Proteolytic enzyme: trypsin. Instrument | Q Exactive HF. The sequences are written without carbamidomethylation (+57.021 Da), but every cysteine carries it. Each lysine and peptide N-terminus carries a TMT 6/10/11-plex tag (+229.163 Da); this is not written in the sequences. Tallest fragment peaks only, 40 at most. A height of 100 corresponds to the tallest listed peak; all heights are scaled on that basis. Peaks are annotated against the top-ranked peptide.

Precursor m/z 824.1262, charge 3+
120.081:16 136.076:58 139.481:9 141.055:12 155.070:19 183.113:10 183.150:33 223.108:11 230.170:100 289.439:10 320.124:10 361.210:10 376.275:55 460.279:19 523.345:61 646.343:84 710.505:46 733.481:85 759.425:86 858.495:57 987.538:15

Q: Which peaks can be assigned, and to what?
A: 376.28 [y1+]; 523.35 [y2+]; 733.48 [y4+]; 361.21 [b1+]; 460.28 [b2+]; 646.34 [b4+]; 759.43 [b5+]; 858.50 [b6+]; 987.54 [b7+]; 120.08 [imm. F]; 136.08 [imm. Y]; 230.17 [whole tag]

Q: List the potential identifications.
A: MVADLVENSYSISVPIFK 99%

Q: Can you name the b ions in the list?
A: b1, b2, b4, b5, b6 and b7.

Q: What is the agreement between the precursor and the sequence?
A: Calculated m/z: 824.1271; error: -1.1 ppm.

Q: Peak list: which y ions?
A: y1, y2 and y4.

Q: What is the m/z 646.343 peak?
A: The signal at m/z 646.343 is annotated b4+: the first 4 residues (MVAD), charge 1+.